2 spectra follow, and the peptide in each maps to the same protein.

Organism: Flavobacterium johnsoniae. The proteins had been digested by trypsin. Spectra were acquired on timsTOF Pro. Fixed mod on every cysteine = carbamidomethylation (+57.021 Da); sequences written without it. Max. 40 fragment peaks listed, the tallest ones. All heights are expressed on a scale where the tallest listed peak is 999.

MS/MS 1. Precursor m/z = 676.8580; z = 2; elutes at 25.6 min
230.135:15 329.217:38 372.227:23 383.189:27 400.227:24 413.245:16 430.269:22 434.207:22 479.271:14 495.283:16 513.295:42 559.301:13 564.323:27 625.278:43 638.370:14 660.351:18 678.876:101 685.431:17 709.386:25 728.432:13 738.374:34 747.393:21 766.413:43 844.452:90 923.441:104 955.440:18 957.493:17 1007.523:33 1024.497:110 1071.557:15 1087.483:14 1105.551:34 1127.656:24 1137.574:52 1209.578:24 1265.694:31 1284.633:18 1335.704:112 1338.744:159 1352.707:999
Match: SKLTGQIFDDTK (almost certain)
Marked peaks:
329.22: b3
413.25: b4-NH3
430.27: b4
625.28: y5
728.43: b7
738.37: y6
923.44: y8
1024.50: y9
1105.55: b10
1137.57: y10
1265.69: y11
1352.71: precursor

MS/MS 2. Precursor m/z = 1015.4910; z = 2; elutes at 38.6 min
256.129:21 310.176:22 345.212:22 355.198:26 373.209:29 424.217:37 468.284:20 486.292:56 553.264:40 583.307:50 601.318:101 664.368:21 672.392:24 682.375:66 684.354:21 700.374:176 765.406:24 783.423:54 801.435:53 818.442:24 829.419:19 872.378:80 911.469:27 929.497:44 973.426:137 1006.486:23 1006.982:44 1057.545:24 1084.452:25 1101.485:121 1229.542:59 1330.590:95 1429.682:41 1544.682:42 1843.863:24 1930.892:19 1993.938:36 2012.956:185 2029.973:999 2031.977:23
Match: VSSVLDVTQQTGDFENYK (almost certain)
Marked peaks:
256.13: b3-H2O
310.18: y2
345.21: a4
355.20: b4-H2O
373.21: b4
424.22: y3
468.28: b5-H2O
486.29: b5
553.26: y4
583.31: b6-H2O
601.32: b6
682.38: b7-H2O
783.42: b8-H2O
801.44: b8
872.38: y7
911.47: b9-H2O
929.50: b9
973.43: y8
1006.49: precursor-H2O^2
1006.98: precursor-NH3^2
1057.55: b10
1084.45: y9-NH3
1101.49: y9
1229.54: y10
1330.59: y11
1544.68: y13
1843.86: y16
1930.89: y17
2029.97: precursor

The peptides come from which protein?
Outer membrane receptor proteins, mostly Fe transport (SAMN05444388_103133, A0A1M5KNR4).

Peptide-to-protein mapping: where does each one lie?
SKLTGQIFDDTK (108-119), VSSVLDVTQQTGDFENYK (303-320).

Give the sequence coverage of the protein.
30 of 872 amino acid residues (3%).